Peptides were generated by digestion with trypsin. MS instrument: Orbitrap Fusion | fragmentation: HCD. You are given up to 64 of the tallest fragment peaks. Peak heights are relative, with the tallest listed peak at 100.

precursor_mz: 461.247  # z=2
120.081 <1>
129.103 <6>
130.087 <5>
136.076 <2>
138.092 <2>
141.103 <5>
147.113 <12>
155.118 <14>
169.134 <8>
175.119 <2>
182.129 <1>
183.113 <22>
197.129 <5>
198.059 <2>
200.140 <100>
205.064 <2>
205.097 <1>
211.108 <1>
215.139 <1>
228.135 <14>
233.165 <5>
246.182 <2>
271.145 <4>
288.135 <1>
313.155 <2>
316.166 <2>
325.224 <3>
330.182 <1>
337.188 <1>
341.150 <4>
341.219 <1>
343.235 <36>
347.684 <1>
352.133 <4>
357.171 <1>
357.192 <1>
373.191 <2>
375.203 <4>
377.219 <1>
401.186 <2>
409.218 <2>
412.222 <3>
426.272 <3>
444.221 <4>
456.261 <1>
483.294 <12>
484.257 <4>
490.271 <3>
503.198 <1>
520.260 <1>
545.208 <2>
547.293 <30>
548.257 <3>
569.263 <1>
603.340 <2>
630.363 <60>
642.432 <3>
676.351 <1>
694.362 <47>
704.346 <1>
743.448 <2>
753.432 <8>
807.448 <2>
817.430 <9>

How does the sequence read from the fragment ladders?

Precursor (2+) at m/z 461.247: neutral mass 920.479 Da.

y series, read from the C-terminus, beginning at water plus a proton (19.018):
y1 147.113: +128.095 = K
y2 246.182: +99.069 = V
y3 343.235: +97.053 = P
y4 490.271: +147.036 = M(+15.99)
y5 547.293: +57.022 = G
y6 694.362: +147.069 = F
y7 807.448: +113.086 = L/I
Delta mass, final y ion to intact peptide (MH+): 114.04 = N

The b ladder begins at 1.007 (a proton) and is read from the N-terminus:
b2 228.135: +227.128 = a gap consistent with A + R, or L/I + N, or Q + V
b3 375.203: +147.068 = F

NLFGM[Oxidation]PVK, calculated mass 920.479 Da, is the peptide that was matched. Telling L from I takes more than these masses.

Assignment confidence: 99%
Peak labels: 200.14: a2, 630.36: y6-CH4SO, 694.36: y6, 343.24: y3, 547.29: y5, 228.14: b2, 147.11: y1, 483.29: y5-CH4SO, 169.13: internal PV-CO, 129.10: y1-H2O, 197.13: internal PV, 130.09: y1-NH3, 352.13: internal FGM[Oxidation], 375.20: b3, 426.27: y4-CH4SO, 325.22: y3-H2O, 490.27: y4, 401.19: internal GM[Oxidation]PV, 743.45: y7-CH4SO, 246.18: y2, 205.06: internal GM[Oxidation], 807.45: y7, 120.08: immonium F, 211.11: b2-NH3, 347.68: y6²⁺, 357.19: b3-H2O, 205.10: internal FG